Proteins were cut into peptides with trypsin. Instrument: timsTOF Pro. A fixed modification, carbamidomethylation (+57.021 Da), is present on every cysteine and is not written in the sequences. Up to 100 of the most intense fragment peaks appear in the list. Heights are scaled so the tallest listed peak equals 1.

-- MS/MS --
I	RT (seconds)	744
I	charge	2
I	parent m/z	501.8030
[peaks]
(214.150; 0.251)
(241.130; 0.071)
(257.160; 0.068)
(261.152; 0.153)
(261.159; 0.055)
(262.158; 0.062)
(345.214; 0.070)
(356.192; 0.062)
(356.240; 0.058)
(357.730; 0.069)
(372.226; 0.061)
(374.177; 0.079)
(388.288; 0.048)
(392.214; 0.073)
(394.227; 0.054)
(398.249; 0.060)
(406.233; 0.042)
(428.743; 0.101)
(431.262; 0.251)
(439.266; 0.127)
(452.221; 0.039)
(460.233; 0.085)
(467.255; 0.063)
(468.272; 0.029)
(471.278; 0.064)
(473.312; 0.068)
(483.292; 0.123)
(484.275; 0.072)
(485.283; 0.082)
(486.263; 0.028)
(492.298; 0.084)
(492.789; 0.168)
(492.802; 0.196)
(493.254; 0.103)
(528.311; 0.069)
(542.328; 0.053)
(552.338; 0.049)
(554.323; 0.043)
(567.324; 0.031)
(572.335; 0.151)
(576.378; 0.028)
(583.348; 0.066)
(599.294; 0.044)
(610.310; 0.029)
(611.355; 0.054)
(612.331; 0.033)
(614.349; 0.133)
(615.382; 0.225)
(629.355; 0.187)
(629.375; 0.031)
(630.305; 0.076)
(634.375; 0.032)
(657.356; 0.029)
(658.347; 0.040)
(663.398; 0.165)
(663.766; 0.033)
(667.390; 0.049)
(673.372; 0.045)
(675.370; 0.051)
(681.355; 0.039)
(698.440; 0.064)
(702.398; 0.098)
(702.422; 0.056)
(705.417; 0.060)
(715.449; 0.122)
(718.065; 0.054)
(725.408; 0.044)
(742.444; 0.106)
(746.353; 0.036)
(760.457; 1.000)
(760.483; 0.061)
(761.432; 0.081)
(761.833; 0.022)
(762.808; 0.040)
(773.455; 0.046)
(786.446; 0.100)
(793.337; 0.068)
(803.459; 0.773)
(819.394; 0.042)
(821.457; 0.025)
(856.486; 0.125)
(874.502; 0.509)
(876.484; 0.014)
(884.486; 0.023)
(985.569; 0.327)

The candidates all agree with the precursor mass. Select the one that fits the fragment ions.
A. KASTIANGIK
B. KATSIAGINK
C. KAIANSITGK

The peptide is KATSIAGINK (B). b and y ions with a match: 7 for A, 11 for B and 4 for C.

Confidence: very strong
Peak identities: y2 at 261.16; y4 at 431.26; y6 at 615.38; y7 at 702.42; y8 at 803.46; y9 at 874.50; b6 at 572.34; b7 at 629.36; b8 at 742.44; b9 at 856.49; b9 2+ at 428.74; y8-NH3 at 786.45; b5-H2O at 483.29; b5-NH3 at 484.28; b6-H2O at 554.32; b7-H2O at 611.36; b7-NH3 at 612.33; b8-NH3 at 725.41; precursor-H2O 2+ at 492.80; internal AGIN at 356.19